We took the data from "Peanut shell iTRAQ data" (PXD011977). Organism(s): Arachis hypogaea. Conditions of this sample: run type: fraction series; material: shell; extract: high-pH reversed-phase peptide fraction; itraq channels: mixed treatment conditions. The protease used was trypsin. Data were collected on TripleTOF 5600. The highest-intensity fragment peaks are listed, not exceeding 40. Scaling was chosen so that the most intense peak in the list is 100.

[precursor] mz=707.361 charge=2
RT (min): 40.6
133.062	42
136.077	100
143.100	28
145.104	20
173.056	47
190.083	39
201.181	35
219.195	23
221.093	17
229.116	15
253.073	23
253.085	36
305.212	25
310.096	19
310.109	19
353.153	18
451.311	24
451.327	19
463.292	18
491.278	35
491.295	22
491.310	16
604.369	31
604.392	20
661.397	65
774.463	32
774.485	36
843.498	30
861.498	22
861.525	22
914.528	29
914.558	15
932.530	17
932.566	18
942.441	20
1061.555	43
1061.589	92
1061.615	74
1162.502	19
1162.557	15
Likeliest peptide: [+304.2054]-WLGLSAEYGN, probability 99%
Bonds covered: 9 of 9
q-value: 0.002
Observed mass: 1412.707 Da
Termini: one end was not made by the enzyme
Order taken from the database: none
Fragment annotation: 136.077: imm(Y) | 1061.589: b7 | 661.397: b3 | 173.056: y2-NH3 | 133.062: y1 | 190.083: y2 | 774.485: b4 | 604.369: b2 | 843.498: b5-H2O | 914.528: b6-H2O | 305.212: tag ion | 491.295: b1 | 861.525: b5 | 463.292: a1 | 932.566: b6 | 353.153: y3 | 221.093: int. YG